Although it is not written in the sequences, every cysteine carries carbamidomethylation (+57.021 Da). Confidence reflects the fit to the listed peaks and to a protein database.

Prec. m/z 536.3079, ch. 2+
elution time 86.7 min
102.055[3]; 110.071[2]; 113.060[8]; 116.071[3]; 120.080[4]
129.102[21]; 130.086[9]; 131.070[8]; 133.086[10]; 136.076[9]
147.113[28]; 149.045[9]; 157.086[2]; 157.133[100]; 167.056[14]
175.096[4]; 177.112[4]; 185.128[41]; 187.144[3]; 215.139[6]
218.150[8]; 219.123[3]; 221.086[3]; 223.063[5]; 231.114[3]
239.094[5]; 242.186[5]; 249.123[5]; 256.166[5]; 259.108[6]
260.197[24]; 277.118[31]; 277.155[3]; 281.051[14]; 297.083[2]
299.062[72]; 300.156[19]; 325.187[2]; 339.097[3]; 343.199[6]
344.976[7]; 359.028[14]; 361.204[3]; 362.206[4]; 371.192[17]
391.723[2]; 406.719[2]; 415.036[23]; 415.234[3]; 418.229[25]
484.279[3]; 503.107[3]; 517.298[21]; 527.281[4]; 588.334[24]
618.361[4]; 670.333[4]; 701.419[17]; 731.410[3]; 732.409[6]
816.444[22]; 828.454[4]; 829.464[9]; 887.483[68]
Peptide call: AIADLAVGE[Methyl]AK (confidence 90%)
Modifications: methylation on E9; Formula: C47H82N12O16; Intensity explained: 54%; Cleavages seen: 8 of 10; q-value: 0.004; Protein match: External NADH-ubiquinone oxidoreductase 1, mitochondrial (NDE1, P40215); Neutral mass: 1070.601 Da
Interpreted peaks: y1-H2O (129.102) | y1-NH3 (130.086) | y1 (147.113) | a2 (157.133) | b2 (185.128) | y2 (218.150) | b3 (256.166) | int IAD (300.156) | y3-H2O (343.199) | b4 (371.192) | y4 (418.229) | b5 (484.279) | y5 (517.298) | y6 (588.334) | y7 (701.419) | y8 (816.444) | y9 (887.483)

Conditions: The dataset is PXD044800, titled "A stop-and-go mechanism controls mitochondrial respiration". The sample under study is from Saccharomyces cerevisiae. The study asks how assembly of respiratory complex IV and ATP synthase (complex V) is coordinated in yeast mitochondria, identifying the protein Mra1 as a brake on complex IV assembly. Mitochondria from wild-type and knockout yeast were analysed by complexome profiling (blue-native gel slices) and by differential label-free proteomics of triplicate mitochondrial preparations. Mitochondria solubilised in digitonin for blue-native PAGE slices, or in Laemmli buffer for SDS-PAGE sections; in-gel tryptic digestion; nano-LC C18 reversed phase; Orbitrap Exploris 480, positive mode, data-dependent HCD MS/MS, label-free. Conditions of this sample: material: mitochondria. Digestion was done with trypsin. The experiment used Orbitrap Exploris 480 as its mass spectrometer.